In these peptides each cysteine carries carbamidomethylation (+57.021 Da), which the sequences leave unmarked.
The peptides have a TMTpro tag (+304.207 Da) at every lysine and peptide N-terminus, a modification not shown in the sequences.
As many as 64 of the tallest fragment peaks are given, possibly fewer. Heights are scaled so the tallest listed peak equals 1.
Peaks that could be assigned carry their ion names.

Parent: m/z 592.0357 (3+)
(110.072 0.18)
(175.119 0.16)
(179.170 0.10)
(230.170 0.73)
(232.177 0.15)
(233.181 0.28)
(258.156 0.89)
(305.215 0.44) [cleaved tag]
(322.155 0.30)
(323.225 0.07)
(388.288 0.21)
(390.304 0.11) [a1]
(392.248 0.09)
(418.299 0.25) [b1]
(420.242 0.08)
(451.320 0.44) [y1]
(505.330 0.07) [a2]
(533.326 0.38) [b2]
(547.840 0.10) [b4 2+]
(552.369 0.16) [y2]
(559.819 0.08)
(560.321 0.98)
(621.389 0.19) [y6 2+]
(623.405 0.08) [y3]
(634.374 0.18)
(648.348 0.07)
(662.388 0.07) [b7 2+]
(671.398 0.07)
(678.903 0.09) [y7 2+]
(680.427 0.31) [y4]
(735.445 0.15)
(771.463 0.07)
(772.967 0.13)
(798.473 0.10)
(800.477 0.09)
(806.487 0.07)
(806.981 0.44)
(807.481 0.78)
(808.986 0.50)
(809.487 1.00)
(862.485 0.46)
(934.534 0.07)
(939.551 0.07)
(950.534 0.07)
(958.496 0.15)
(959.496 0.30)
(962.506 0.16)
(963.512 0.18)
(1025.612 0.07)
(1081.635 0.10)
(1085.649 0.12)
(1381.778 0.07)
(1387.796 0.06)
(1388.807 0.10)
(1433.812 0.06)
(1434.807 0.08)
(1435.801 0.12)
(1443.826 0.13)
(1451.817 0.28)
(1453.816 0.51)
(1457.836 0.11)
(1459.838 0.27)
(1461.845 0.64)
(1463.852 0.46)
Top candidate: LDKEGATK - 90%
Modified residues: only the fixed ones | Calculated monoisotopic mass: 1773.0818 Da | Error: +2.0 ppm | Cleavages seen: 6 of 7 | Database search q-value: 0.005 | From protein: Inositol 1,4,5-trisphosphate-gated calcium channel ITPR3 (ITPR3, Q14573) | Organism: Homo sapiens | Observed mass: 1773.085 Da | Residues whose order the peaks leave open: K3-E4

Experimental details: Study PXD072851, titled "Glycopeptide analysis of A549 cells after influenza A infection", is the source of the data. Sample details: organism: Homo sapiens; influenza A virus; strain: A549; material: cells; fraction: F14. The peptides result from digestion with trypsin. The technique used to fragment the peptides was HCD.